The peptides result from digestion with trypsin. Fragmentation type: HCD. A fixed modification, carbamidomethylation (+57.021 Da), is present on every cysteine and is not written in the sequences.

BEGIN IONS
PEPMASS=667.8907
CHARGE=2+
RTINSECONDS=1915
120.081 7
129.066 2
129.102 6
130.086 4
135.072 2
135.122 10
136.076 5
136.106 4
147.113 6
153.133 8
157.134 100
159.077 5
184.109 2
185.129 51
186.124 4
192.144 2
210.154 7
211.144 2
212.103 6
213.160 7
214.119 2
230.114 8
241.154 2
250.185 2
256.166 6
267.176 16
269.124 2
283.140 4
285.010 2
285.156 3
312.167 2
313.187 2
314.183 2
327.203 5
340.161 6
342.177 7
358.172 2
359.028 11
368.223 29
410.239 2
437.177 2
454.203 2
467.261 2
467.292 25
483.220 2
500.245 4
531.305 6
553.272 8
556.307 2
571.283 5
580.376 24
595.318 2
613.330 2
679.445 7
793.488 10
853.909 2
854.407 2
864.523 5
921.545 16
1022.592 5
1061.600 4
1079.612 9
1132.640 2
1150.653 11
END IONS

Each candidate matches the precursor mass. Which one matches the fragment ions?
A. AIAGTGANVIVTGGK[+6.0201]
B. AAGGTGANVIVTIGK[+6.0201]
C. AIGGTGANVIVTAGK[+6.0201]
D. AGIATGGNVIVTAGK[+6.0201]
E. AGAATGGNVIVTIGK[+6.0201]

The answer is AIAGTGANVIVTGGK[+6.0201], option A.

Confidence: very high
Explained peaks:
153.133,y1
210.154,y2
267.176,y3
368.223,y4
467.292,y5
580.376,y6
679.445,y7
793.488,y8
864.523,y9
921.545,y10
1022.592,y11
1079.612,y12
1150.653,y13
185.129,b2
256.166,b3
313.187,b4
135.122,y1-H2O
136.106,y1-NH3
192.144,y2-H2O
1061.600,y12-H2O
531.305,y12-H2O++
1132.640,y13-H2O
157.134,a2
129.066,internal-AG
159.077,internal-GT
186.124,internal-NV-CO
212.103,internal-AGT-H2O
213.160,internal-VI
214.119,internal-NV
230.114,internal-AGT
285.156,internal-ANV
327.203,internal-NVI
342.177,internal-GANV